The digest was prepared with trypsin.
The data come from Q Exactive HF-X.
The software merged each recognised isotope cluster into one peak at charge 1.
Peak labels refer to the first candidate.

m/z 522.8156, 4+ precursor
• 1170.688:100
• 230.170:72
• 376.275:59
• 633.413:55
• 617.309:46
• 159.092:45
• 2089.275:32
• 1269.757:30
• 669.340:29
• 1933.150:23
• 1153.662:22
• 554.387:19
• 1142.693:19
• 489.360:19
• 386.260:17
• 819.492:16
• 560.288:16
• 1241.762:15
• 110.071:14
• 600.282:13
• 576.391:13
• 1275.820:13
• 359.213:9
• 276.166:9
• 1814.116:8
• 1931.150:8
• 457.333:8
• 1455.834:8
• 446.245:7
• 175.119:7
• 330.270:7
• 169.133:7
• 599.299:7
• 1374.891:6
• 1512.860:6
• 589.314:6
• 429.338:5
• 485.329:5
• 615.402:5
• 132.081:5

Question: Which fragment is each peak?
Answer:
1170.688 b7
230.170 tag ion
376.275 y1
633.413 y4
617.309 b4
159.092 Imm-W
1269.757 b8
1153.662 b7-NH3
554.387 int. PVK(tmt)
1142.693 a7
489.360 y2
819.492 y5
560.288 b3
1241.762 a8
600.282 b4-NH3
576.391 y3
1275.820 y7
359.213 b1
457.333 int. VK(tmt)
1455.834 b9
446.245 b2
599.299 b4-H2O
1374.891 y8
1512.860 b10
589.314 a4
429.338 int. VK(tmt)-CO
615.402 y4-H2O

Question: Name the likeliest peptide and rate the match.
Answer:
  (tmt)-ESNGPVK(tmt)VWGSIK(tmt) | confident

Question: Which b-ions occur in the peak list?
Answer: b1, b2, b3, b4, b7, b8, b9 and b10.